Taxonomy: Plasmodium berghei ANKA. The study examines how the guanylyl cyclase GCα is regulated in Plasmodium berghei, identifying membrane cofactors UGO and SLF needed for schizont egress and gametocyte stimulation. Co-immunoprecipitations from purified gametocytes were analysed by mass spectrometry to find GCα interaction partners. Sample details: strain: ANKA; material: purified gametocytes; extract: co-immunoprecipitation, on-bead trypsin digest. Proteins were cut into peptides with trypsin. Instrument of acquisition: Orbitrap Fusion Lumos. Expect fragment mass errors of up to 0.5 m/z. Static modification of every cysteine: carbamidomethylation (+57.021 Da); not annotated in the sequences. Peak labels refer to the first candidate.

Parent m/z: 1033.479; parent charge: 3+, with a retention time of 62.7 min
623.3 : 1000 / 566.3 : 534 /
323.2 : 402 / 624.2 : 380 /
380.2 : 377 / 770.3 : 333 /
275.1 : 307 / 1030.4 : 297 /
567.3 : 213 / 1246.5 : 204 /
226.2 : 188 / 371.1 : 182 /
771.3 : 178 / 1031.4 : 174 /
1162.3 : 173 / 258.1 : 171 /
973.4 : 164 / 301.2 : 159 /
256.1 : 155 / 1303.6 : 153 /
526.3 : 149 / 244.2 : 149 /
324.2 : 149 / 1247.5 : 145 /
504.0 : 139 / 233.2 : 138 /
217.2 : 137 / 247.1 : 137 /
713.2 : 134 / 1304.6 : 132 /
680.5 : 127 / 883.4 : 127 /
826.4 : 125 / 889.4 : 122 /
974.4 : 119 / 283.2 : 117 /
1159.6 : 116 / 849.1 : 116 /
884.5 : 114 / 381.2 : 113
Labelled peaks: no assignments
Call: no peptide assigned